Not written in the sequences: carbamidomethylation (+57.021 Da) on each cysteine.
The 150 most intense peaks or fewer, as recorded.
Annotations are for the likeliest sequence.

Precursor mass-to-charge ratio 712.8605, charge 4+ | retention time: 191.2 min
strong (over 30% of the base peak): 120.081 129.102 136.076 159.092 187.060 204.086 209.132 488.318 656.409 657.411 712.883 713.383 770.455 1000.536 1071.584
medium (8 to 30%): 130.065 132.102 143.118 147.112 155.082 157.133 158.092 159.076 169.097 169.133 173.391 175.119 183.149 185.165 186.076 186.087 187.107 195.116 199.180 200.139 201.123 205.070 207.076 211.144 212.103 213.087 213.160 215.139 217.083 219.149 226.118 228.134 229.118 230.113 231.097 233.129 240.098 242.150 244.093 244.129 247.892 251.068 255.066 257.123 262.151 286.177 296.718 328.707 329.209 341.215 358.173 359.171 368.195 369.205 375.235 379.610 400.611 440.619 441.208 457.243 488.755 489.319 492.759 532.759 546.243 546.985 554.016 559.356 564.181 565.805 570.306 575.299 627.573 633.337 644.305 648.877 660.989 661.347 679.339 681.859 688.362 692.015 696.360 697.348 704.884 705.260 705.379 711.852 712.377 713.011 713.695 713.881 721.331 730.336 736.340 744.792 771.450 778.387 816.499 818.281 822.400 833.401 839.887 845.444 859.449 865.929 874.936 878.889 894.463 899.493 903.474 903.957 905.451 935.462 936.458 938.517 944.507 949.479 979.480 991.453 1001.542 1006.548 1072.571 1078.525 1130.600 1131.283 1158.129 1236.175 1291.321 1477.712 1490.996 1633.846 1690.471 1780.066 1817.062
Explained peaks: 136.076 = imm. Y; 158.092 = y1-NH3; 159.092 = imm. W; 175.119 = y1; 262.151 = y2; 328.707 = y6^2+; 358.173 = int. TQQ; 359.171 = int. AWT; 375.235 = y3; 457.243 = int. TQQV; 488.318 = y4; 489.319 = y4 13C; 532.759 = b8^2+; 559.356 = y5; 656.409 = y6; 657.411 = y6 13C; 704.884 = y13-H2O^2+; 705.379 = y13-H2O^2+ 13C; 721.331 = b5; 770.455 = y7; 899.493 = y8; 935.462 = b7; 936.458 = b7 13C; 1000.536 = y9; 1001.542 = y9 13C; 1071.584 = y10
Best candidate: YNKWETIEAWTQQVATENPALISR [99%]
PTMs: none | Elemental formula: C128H194N34O40 | Residues the ladder does not order: Y1-E5, T6-I7, A9-V14

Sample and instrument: Experimental condition: organism: human gut microbiota; material: fecal microbes (stool). Digestion enzyme: trypsin. Measured on Orbitrap Fusion (HCD).